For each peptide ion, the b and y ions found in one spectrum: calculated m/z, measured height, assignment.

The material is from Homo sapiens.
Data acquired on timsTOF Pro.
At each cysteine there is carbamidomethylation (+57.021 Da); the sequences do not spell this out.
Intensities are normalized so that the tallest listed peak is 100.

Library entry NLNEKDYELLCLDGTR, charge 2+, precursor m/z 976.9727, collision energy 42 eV
333.1881 = 92 <y3>,
342.1772 = 52 <b3>,
448.2150 = 33 <y4>,
471.2198 = 54 <b4>,
561.2991 = 31 <y5>,
599.3148 = 35 <b5>,
714.3417 = 49 <b6>,
721.3298 = 97 <y6>,
834.4138 = 100 <y7>,
877.4050 = 29 <b7>,
947.4979 = 47 <y8>,
1006.4476 = 72 <b8>,
1076.5405 = 36 <y9>,
1119.5317 = 32 <b9>,
1232.6157 = 31 <b10>,
1239.6038 = 41 <y10>,
1354.6307 = 51 <y11>,
1482.7257 = 30 <y12>,
1505.7305 = 11 <b12>,
1620.7574 = 14 <b13>

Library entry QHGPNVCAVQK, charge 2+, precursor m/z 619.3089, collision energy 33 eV
266.1248 = 53 <b2>,
323.1462 = 66 <b3>,
374.2398 = 48 <y3>,
445.2769 = 41 <y4>,
534.2419 = 58 <b5>,
605.3076 = 28 <y5>,
704.3760 = 88 <y6>,
793.3410 = 41 <b7>,
864.3781 = 42 <b8>,
915.4717 = 100 <y8>,
963.4465 = 96 <b9>,
972.4931 = 52 <y9>

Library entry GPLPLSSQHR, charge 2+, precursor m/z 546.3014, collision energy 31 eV
312.1779 = 10 <y2>,
527.2685 = 32 <y4>,
614.3005 = 26 <y5>,
727.3846 = 20 <y6>,
824.4373 = 100 <y7>,
917.4839 = 13 <b9>,
937.5214 = 17 <y8>

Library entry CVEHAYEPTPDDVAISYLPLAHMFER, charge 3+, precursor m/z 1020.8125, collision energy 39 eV
451.2299 = 31 <y3>,
526.2078 = 56 <b4>,
597.2449 = 67 <b5>,
757.3168 = 69 <b13^2>,
760.3083 = 58 <b6>,
790.3665 = 21 <y6>,
849.3774 = 75 <b15^2>,
889.3509 = 71 <b7>,
892.8934 = 35 <b16^2>,
1000.5033 = 48 <y8>,
1171.5541 = 100 <b21^2>,
1276.6506 = 30 <y10>,
1513.6263 = 32 <b13>

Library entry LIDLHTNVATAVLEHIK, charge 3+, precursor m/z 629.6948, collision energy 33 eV
342.2024 = 5 <b3>,
397.2558 = 41 <y3>,
404.2216 = 21 <b7^2>,
405.2476 = 56 <y7^2>,
453.7558 = 42 <b8^2>,
526.2984 = 40 <y4>,
575.3168 = 38 <b11^2>,
592.3453 = 37 <b5>,
639.3824 = 48 <y5>,
648.3695 = 32 <y12^2>,
693.3930 = 53 <b6>,
716.8990 = 48 <y13^2>,
738.4509 = 41 <y6>,
773.4410 = 52 <y14^2>,
807.4359 = 100 <b7>,
809.4880 = 44 <y7>,
814.4437 = 50 <b15^2>,
830.9545 = 34 <y15^2>,
870.9858 = 35 <b16^2>,
906.5043 = 28 <b8>,
910.5356 = 34 <y8>,
977.5414 = 28 <b9>,
981.5728 = 44 <y9>,
1078.5891 = 4 <b10>,
1149.6262 = 47 <b11>,
1194.6841 = 18 <y11>,
1295.7318 = 27 <y12>

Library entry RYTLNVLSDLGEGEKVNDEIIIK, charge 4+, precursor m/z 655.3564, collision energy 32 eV
421.2194 = 57 <b3>,
534.3035 = 100 <b4>,
648.3464 = 39 <b5>,
722.3881 = 61 <y13^2>,
747.4148 = 56 <b6>,
836.4436 = 82 <y15^2>,
860.4988 = 79 <b7>,
879.9597 = 43 <y16^2>,
943.5459 = 37 <y8>,
947.5309 = 14 <b8>,
1062.5579 = 41 <b9>,
1257.7048 = 15 <y11>

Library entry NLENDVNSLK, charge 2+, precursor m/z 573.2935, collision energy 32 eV
461.2718 = 49 <y4>,
560.3402 = 77 <y5>,
675.3672 = 41 <y6>,
685.3151 = 72 <b6>,
789.4101 = 80 <y7>,
918.4527 = 100 <y8>

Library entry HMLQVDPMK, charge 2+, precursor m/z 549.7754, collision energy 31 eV
269.1067 = 48 <b2>,
278.1533 = 100 <y2>,
375.2061 = 93 <y3>,
510.2493 = 43 <b4>,
589.3014 = 48 <y5>,
609.3177 = 52 <b5>,
717.3600 = 34 <y6>,
724.3447 = 45 <b6>,
821.3975 = 64 <b7>,
830.4440 = 42 <y7>,
961.4846 = 46 <y8>